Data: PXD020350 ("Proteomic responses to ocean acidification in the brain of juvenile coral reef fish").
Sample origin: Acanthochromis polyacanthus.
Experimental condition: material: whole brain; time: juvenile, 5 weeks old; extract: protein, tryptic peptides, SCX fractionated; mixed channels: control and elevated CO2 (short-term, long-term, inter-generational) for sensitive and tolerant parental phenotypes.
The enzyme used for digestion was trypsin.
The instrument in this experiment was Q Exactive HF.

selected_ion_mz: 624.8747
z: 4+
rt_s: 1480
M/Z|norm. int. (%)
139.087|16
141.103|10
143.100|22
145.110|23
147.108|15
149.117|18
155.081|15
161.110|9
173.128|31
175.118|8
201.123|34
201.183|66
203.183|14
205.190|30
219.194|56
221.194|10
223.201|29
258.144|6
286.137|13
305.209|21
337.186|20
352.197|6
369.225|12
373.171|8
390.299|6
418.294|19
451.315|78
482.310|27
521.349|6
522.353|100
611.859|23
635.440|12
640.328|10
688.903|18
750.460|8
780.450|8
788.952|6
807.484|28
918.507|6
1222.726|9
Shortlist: {"(itraq8)-IK(itraq8)EENPGISIGDIAK(itraq8)": "99%"}
Theoretical neutral mass: 2495.4727 Da | Backbone bonds with an ion: 9 of 14
Peaks accounted for:
- y1, 451.315
- y2, 522.353
- y3, 635.440
- y4, 750.460
- y5, 807.484
- b1, 418.294
- b5, 1222.726
- b5++, 611.859
- b7++, 688.903
- b9++, 788.952
- b9-NH3++, 780.450
- a1, 390.299
- internal GIS, 258.144
- internal IGD, 286.137
- internal SIGD, 373.171
- intact tag, 305.209